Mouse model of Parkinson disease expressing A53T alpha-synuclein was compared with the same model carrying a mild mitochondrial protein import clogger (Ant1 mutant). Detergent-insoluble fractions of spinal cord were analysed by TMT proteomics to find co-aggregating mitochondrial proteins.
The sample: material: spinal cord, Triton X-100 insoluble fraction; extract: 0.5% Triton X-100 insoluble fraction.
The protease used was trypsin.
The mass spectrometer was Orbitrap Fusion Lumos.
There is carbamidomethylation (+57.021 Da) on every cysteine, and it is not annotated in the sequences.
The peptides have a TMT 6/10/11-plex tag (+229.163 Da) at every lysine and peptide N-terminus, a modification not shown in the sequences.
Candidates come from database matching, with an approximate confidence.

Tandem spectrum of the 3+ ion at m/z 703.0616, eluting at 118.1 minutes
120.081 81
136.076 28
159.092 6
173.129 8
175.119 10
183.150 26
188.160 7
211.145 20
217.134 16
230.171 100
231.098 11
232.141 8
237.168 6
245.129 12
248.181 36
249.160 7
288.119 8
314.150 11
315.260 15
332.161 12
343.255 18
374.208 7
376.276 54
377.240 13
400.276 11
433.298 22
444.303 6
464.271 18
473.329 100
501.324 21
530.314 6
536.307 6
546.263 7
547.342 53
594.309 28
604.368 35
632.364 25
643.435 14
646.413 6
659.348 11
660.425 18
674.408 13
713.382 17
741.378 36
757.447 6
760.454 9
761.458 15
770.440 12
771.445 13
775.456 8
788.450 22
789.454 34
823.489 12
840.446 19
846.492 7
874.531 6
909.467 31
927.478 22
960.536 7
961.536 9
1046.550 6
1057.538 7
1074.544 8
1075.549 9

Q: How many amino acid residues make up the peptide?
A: Peptide length = 14 residues.

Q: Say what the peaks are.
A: 120.081 = immonium F, 136.076 = immonium Y, 230.171 = intact tag, 314.150 = int SFP-H2O, 332.161 = int SFP, 374.208 = int PLY, 376.276 = y1, 433.298 = y2, 530.314 = y3-NH3, 547.342 = y3, 594.309 = b3, 660.425 = y4, 713.382 = a4, 741.378 = b4, 823.489 = y5, 840.446 = b5, 909.467 = b6-H2O, 927.478 = b6, 1046.550 = a7, 1074.544 = b7, 1075.549 = b7 M+1

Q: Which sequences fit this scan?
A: {"YSNFVSFPLYLNGK": "high, 99%"}

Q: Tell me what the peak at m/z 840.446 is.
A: The signal at m/z 840.446 corresponds to b5, namely the first 5 residues (YSNFV), charge 1+.

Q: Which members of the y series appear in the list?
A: y1, y2, y3, y4 and y5.

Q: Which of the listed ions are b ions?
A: b3, b4, b5, b6 and b7.